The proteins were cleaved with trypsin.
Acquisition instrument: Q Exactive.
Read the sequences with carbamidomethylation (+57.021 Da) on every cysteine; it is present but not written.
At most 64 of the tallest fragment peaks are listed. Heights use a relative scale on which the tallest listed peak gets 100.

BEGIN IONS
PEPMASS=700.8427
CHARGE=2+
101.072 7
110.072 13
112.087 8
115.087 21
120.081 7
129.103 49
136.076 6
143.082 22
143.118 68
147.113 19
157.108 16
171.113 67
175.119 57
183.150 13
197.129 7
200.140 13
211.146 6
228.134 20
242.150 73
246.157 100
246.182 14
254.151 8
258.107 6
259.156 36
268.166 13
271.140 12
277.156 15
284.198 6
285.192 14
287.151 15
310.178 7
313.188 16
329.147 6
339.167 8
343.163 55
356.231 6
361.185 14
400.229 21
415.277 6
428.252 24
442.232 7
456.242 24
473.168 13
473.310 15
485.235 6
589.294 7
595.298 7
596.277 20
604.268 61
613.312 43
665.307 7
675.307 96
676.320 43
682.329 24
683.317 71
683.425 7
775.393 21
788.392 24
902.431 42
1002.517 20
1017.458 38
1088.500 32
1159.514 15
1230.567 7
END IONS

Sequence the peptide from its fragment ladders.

At charge 2+, a precursor m/z of 700.8427 gives a neutral mass of 1399.671 Da.

y series, C-terminal residue first, counted from water plus a proton (19.018):
y1 175.119: +156.101 = R
y2 246.157: +71.038 = A
y3 361.185: +115.028 = D
y ion 604.268: +243.083 = a mass that would fit D + Q, or E + N, or G + W
y ion 675.307: +71.039 = A
y ion 788.392: +113.085 = L/I
y ion 902.431: +114.039 = N
y ion 1017.458: +115.027 = D
y ion 1088.500: +71.042 = A
y ion 1230.567: +142.067 = a mass that would fit A + A
From the last y ion to the whole peptide (MH+): 170.11 = a mass that would fit A + V, or G + L/I

The b ladder begins at 1.007 (a proton) and is read from the N-terminus:
b2 171.113: +170.106 = a mass that would fit A + V, or G + L/I
b3 242.150: +71.037 = A
b4 313.188: +71.038 = A

From these steps alone: <170.106>AAADNLA<243.083>DAR. L stands for leucine or isoleucine, which have the same mass.

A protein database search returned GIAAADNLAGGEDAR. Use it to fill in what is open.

170.106: GI, 170.106 by calculation
243.083: GGE, 243.086 by calculation
Calculated mass 1399.669 Da; observed 1399.671 Da.

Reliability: 99%
Peaks accounted for:
246.157 → y2
675.307 → y7
242.150 → b3
143.118 → a2
171.113 → b2
604.268 → y6
175.119 → y1
343.163 → int. DNL
902.431 → y9
1017.458 → y10
1088.500 → y11
788.392 → y8
143.082 → int. AA
115.087 → int. AA-28
596.277 → b7-17
228.134 → int. NL
157.108 → y1-18
313.188 → b4
361.185 → y3
285.192 → a4
200.140 → int. NL-28
112.087 → imm(R-17)
1230.567 → y13
329.147 → y7-18^2+
258.107 → int. AAD